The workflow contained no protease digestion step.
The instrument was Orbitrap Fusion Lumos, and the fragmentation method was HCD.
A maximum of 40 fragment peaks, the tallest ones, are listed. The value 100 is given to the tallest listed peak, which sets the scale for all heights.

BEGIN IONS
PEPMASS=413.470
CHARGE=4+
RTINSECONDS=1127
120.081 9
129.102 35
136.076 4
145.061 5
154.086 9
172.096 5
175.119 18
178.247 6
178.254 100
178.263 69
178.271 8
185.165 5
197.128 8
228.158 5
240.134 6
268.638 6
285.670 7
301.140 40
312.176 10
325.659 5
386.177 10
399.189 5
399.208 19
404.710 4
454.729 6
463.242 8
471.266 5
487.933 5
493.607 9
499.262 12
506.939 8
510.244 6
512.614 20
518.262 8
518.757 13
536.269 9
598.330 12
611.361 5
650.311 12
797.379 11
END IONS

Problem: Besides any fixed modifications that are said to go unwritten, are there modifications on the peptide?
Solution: Modifications to report: none.

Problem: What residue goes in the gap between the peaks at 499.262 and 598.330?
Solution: Gap: 99.068 | Match: valine (V) | Residue mass: 99.068

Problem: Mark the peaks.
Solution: {"175.119": "y1 +R", "312.176": "y2 +H", "399.208": "y3 +S", "536.269": "y4 +H", "268.638": "y4^2+", "650.311": "y5 +N", "325.659": "y5^2+", "797.379": "y6 +F", "399.189": "y6^2+", "463.242": "y7^2+ +K", "493.607": "y12^3+", "512.614": "y13^3+ +G", "386.177": "b4", "499.262": "b5 +L", "598.330": "b6 +V", "518.262": "y4-18", "454.729": "y7-17^2+", "518.757": "y8-17^2+", "145.061": "a2", "471.266": "a5", "120.081": "F immonium"}

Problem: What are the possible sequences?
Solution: DGGRLVQKFNHSHR, 99%

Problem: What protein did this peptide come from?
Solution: NSFL1 cofactor p47 (NSFL1C, Q9UNZ2), residues 304 to 317.